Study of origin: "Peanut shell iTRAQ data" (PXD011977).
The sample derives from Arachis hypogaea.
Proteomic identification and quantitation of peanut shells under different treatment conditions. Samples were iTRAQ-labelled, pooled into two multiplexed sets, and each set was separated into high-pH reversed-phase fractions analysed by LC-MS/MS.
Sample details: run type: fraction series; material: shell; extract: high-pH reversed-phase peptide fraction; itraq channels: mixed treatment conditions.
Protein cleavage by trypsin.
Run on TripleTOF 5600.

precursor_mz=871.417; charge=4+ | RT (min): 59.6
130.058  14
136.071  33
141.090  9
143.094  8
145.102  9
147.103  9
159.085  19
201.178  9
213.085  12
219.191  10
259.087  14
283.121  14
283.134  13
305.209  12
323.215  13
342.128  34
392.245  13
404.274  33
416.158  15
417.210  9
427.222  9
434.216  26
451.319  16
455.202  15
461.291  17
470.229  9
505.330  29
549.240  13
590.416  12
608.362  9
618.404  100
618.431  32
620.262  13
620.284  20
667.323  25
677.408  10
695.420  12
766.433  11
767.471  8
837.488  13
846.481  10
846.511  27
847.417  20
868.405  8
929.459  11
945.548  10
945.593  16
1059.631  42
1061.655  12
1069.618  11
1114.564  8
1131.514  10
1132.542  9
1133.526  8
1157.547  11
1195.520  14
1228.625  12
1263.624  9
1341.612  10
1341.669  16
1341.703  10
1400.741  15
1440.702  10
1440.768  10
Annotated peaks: 342.13 [internal PDE], 392.25 [b_1], 416.16 [internal GGWD], 434.22 [y_4], 505.33 [b_2], 549.24 [y_5], 590.42 [a_3], 618.40 [b_3], 620.28 [y_6], 846.51 [b_5], 847.42 [y_8], 945.59 [b_6], 1059.63 [b_7], 1195.52 [y_11], 1400.74 [b_10]
First choice: [iTRAQ8plex]-SLLPMVNPDEIVFGGWDISNM[Oxidation]NLADAMGR
Chance of being right: 0.90
Mods: an iTRAQ 8-plex tag on the N-terminus and oxidation on M21 | Formula: C145[13C]7H240N39[15N]O47S3 | Calculated monoisotopic mass: 3481.6987 Da | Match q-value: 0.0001 | Protein: inositol-3-phosphate synthase (Ahy_A03g011898, A0A444ZX63) | Species: Arachis hypogaea | Neutral mass: 3481.639 Da